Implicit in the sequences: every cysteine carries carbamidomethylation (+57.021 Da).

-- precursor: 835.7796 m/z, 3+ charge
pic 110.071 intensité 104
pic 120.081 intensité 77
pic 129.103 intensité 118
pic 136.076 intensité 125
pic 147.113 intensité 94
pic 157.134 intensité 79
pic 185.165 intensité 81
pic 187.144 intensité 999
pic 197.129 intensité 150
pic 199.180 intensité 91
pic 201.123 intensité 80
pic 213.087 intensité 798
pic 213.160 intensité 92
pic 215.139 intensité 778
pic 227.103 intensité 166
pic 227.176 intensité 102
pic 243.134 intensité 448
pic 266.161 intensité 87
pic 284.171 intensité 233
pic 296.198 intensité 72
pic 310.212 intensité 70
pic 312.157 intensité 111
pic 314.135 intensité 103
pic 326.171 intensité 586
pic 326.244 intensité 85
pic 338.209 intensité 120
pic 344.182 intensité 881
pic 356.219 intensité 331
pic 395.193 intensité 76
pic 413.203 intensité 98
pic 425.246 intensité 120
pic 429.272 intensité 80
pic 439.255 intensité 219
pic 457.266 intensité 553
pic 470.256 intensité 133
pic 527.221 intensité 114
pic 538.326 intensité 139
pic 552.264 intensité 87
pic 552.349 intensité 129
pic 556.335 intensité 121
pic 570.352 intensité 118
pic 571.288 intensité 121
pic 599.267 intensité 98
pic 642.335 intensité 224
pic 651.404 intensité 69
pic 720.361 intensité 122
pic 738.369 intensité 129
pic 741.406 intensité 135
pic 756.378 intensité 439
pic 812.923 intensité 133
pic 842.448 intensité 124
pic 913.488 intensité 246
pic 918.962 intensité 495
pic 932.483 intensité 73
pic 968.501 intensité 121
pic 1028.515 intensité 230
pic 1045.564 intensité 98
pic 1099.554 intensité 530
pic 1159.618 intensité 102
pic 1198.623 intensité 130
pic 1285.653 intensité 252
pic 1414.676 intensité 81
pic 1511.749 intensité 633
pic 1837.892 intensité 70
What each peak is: 187.144 [a2], 344.182 [b3], 213.087 [internal-PD], 215.139 [b2], 1511.749 [y14], 326.171 [b3-H2O], 457.266 [b4], 1099.554 [y10], 918.962 [y17++], 243.134 [internal-IE], 756.378 [y14++], 356.219 [internal-IEI], 1285.653 [y12], 913.488 [y8], 284.171 [y2], 1028.515 [y9], 642.335 [y5], 439.255 [b4-H2O], 227.103 [internal-PE], 197.129 [b2-H2O], 741.406 [y6], 470.256 [y3], 812.923 [y15++], 1198.623 [y11], 842.448 [y7], 968.501 [y18++], 338.209 [internal-IEI-H2O], 129.103 [y1-H2O], 570.352 [b5], 312.157 [internal-VPD], 110.071 [immonium H], 314.135 [internal-PES], 227.176 [internal-IL], 599.267 [internal-PESVAD], 413.203 [internal-PESV], 147.113 [y1], 213.160 [internal-LV], 199.180 [internal-IL-CO], 266.161 [y2-H2O], 552.264 [internal-PDLPE], 326.244 [internal-ILV], 185.165 [internal-LV-CO], 429.272 [a4], 201.123 [internal-TV], 310.212 [internal-LVP], 651.404 [b6-H2O]
Hits:
1. TIEILVPDLPESVADATVATWHK | 0.99
Modifications: none; Molecular formula: C114H181N27O36; Monoisotopic mass: 2504.3163 Da; Precursor error: +0.3 ppm; Bonds covered: 18 of 22; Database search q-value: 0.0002; Source protein: Dihydrolipoyllysine-residue succinyltransferase component of 2-oxoglutarate dehydrogenase complex (VC_2086, Q9KQB4); Residues: 2-24; Organism: Vibrio cholerae; Observed mass: 2504.317 Da; Order taken from the database: T1-I2, P7-D8, P10-E11, A19-T20

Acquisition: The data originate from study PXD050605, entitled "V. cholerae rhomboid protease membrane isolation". In terms of species, the sample is from Vibrio cholerae O1 biovar El Tor str. N16961. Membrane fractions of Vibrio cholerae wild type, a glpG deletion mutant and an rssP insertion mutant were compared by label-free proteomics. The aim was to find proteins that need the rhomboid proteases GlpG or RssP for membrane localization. Conditions of this sample: strain: N16961; material: membrane fraction; fraction: gel band 10. The protease here was trypsin. Tandem mass spectra were obtained on Orbitrap Fusion Lumos.